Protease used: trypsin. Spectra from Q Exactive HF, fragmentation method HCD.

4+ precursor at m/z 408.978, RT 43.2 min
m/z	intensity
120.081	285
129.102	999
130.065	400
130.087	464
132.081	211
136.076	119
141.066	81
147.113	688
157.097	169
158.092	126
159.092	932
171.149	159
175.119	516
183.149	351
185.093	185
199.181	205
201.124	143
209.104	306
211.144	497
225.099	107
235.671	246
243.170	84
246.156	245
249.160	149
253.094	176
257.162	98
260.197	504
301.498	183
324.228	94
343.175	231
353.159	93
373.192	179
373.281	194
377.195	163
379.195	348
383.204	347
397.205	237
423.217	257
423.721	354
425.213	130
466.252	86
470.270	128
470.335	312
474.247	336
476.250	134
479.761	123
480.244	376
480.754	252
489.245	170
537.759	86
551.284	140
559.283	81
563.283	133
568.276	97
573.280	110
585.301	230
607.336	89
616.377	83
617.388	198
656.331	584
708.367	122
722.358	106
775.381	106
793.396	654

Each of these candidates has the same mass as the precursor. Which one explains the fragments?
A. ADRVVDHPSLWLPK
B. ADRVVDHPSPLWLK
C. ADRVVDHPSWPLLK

Final answer: C, ADRVVDHPSWPLLK.

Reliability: very strong
Ions assigned: 147.113 y(1); 260.197 y(2); 373.281 y(3); 470.335 y(4); 235.671 y(4) 2+; 343.175 b(3); 656.331 b(6); 793.396 b(7); 397.205 b(7) 2+; 489.245 b(9) 2+; 129.102 y(1)-H2O; 130.087 y(1)-NH3; 243.170 y(2)-NH3; 425.213 b(4)-NH3; 775.381 b(7)-H2O; 480.244 b(9)-H2O 2+; 573.280 b(10)-H2O 2+; 324.228 internal-PLL; 470.270 internal-DRVV; 159.092 immonium W